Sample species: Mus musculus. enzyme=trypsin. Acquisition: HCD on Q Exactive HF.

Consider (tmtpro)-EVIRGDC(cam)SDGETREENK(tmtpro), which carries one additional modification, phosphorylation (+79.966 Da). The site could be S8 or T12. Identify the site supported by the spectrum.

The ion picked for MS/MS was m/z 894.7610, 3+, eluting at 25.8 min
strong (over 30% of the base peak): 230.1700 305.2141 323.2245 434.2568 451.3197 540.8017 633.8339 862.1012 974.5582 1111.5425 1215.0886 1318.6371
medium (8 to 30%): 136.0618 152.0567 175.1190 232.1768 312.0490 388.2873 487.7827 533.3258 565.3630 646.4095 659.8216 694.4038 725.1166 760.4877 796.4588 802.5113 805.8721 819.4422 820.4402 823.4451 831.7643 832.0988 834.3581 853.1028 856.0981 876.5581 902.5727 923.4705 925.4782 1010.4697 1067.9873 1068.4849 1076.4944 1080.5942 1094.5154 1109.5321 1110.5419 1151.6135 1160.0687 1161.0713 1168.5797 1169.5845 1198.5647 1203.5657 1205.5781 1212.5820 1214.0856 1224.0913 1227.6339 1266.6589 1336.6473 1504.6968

Supporting ion data: y6++ at 540.8017, y8++ at 633.8339 and y8 at 1266.6589. Fit: S8, not T12. The modified site is S8, giving (tmtpro)-EVIRGDC(cam)S(ph)DGETREENK(tmtpro).

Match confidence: confident
Peak labels: whole tag at 305.21; b1 at 434.26; y1 at 451.32; b6++ at 487.78; b2 at 533.33; y6++ at 540.80; y2 at 565.36; y8++ at 633.83; b3 at 646.41; b9-H3PO4++ at 659.82; y3 at 694.40; b4 at 802.51; y11-H3PO4++ at 805.87; y4 at 823.45; parent-H3PO4+++ at 862.10; b6 at 974.56; b15-H3PO4++ at 1010.47; y6 at 1080.59; y8 at 1266.66; b9-H3PO4 at 1318.64; b11-H3PO4 at 1504.70